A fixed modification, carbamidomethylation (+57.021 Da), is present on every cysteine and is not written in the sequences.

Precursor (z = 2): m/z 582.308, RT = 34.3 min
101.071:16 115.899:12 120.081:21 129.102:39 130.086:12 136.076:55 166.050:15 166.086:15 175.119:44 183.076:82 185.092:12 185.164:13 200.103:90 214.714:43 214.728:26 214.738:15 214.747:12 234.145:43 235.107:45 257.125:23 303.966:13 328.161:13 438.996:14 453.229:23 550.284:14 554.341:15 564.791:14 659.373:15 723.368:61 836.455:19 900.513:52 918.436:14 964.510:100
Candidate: AQGAIAM[Oxidation]ASISK [90%]
PTMs: oxidation on M7
Formula: C48H86N14O17S
Calculated mass: 1162.6016 Da
Backbone bonds with an ion: 5 of 11
Protein's organism: Mus musculus
Measured neutral mass: 1162.601 Da
Stretches of unproven order: A1-Q2, A6-I10, S11-K12
Fragment matches: 101.07 is imm(Q) | 129.10 is y1-H2O+ | 130.09 is y1-NH3+ | 183.08 is b2-NH3+ | 200.10 is b2+ | 234.15 is y2+ | 257.13 is b3+ | 328.16 is b4+ | 659.37 is y7-CH4SO+ | 723.37 is y7+ | 836.46 is y8+ | 900.51 is y10-CH4SO+ | 964.51 is y10+

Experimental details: Source organism: Mus musculus. Recorded for this sample: strain: mHippoE-2; material: hippocampal cell line lysate; extract: RNA pulldown, streptavidin-agarose, biotin elution. Protease: trypsin. For these measurements the instrument was Q Exactive HF.